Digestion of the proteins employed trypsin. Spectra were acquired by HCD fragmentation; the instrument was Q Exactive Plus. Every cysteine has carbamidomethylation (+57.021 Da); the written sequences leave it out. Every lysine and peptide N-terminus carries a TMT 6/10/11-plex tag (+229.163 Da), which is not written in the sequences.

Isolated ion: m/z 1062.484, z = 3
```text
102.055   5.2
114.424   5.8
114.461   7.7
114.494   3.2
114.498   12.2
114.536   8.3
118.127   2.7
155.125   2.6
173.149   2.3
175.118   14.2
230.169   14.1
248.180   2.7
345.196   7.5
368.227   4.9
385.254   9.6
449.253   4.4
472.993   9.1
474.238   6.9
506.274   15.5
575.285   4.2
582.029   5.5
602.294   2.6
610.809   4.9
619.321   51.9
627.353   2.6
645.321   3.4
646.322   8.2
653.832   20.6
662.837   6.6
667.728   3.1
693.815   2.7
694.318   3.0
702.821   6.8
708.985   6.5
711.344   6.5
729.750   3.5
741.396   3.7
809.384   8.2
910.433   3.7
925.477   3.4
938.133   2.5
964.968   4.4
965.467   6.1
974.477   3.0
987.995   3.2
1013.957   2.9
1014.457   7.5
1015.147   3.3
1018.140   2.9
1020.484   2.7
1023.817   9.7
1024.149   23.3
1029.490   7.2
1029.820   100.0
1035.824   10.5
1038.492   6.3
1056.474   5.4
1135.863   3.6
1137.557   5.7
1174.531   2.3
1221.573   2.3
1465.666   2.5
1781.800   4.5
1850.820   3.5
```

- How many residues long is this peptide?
  Length: 25 residues.

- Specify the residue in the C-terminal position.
  Arginine, R.

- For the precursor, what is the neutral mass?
  3184.430 Da, i.e. (m/z − 1.00728) × 3.

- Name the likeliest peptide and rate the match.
  * DETAYTQVSNQAEDS(+79.97)PENRNNQPLR [very strong]

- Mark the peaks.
  precursor-H3PO4 3+: 1029.820
y(10) 2+: 619.321
y(11)-H3PO4 2+: 653.832
y(8) 2+: 506.274
y(1): 175.118
cleaved tag: 230.169
y(3): 385.254
b(5): 809.384
b(4): 646.322
b(1): 345.196
b(2): 474.238
y(11) 2+: 702.821
y(12)-H3PO4 2+: 711.344
b(7): 1038.492
b(8): 1137.557
precursor-H2O 3+: 1056.474
immonium E: 102.055
y(10)-NH3 2+: 610.809
y(3)-NH3: 368.227
b(14): 1781.800
y(7) 2+: 449.253
b(3): 575.285
y(6): 741.396
b(6): 910.433
b(15)-H3PO4: 1850.820
y(11)-H2O 2+ 13C: 694.318
y(11)-H2O 2+: 693.815
b(7)-H2O: 1020.484
y(5): 627.353
y(21)-H3PO4 2+: 1221.573